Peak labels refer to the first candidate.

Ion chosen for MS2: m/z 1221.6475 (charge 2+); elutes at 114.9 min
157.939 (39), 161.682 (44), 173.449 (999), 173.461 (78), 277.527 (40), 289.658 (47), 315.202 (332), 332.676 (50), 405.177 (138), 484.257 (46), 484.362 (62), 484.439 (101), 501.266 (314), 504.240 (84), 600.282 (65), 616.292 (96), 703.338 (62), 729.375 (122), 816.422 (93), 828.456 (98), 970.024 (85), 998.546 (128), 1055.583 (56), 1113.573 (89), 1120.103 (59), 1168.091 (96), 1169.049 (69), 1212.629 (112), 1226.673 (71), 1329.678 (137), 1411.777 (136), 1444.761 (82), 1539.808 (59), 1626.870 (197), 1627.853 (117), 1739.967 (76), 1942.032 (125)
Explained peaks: y3+ (315.202), b4+ (405.177), y5+ (501.266), b5+ (504.240), y6+ (616.292), b7+ (703.338), y7+ (729.375), b8+ (816.422), y8+ (828.456), y19++ (970.024), y10+ (998.546), y11+ (1113.573), p-H2O++ (1212.629), y12+ (1226.673), y14+ (1411.777), b14+ (1444.761), y16+ (1626.870), y17+ (1739.967), b19+ (1942.032)
Peptide: GFEAVQALSQGKIDAVVIDGEPAK - 0.99
Mods: none
Chemical formula: C108H176N28O36
Share of listed intensity explained: 53%
Backbone bonds with an ion: 13 of 23
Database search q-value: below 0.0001
Precursor neutral mass: 2441.280 Da

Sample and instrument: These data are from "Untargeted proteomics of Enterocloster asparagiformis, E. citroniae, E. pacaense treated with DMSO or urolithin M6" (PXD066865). Digestion protease: trypsin. Acquisition was done on Orbitrap Fusion.